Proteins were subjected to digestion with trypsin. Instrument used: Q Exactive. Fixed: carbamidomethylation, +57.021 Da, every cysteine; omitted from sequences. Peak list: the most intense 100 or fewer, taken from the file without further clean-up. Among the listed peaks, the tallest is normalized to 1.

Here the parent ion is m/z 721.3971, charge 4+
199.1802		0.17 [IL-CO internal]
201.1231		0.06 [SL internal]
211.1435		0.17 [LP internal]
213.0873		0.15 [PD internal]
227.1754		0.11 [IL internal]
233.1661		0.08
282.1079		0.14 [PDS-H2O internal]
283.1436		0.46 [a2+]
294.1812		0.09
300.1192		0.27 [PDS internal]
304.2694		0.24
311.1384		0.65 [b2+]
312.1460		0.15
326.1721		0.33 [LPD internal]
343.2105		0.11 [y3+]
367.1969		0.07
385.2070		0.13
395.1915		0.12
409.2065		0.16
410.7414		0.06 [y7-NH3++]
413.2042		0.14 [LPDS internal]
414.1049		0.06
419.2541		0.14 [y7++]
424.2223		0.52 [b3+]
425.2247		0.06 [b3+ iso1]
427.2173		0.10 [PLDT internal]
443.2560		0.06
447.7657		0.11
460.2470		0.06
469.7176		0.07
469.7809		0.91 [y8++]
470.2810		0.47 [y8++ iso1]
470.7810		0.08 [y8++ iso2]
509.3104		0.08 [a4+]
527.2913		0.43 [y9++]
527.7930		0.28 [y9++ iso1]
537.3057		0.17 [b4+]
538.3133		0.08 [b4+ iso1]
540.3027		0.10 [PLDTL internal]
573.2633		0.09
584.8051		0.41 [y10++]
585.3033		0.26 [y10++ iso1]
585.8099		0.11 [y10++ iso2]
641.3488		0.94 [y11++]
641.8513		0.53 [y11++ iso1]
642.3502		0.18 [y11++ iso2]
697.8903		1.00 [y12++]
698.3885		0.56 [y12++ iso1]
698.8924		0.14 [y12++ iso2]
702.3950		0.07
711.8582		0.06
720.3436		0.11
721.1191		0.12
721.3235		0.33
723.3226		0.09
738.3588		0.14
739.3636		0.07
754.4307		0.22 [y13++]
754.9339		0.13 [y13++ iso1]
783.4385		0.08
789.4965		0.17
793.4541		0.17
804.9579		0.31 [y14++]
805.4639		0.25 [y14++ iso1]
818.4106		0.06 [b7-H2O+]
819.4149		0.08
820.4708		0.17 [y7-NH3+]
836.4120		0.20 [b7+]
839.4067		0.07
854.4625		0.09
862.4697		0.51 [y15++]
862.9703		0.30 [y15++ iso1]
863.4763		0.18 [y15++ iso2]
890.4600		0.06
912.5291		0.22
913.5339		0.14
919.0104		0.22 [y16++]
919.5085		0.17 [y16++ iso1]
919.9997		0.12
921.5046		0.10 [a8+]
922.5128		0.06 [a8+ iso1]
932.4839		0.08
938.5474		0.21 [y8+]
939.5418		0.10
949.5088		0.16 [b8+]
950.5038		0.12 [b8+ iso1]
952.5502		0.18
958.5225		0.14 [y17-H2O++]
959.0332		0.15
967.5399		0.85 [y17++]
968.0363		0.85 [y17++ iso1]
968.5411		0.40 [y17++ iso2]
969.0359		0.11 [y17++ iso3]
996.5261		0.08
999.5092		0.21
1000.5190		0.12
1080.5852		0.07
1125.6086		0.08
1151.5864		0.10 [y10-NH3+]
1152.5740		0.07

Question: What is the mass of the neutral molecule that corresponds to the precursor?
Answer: The neutral mass is 2881.559 Da, from (m/z − 1.00728) × 4.

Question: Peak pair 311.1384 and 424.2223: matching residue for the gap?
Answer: Delta = 113.0839; match: leucine or isoleucine (L/I) (residue mass 113.0841).

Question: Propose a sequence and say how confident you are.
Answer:
1. YFILPDSLPLDTLLIDDTPLQRPAR: secure, 99%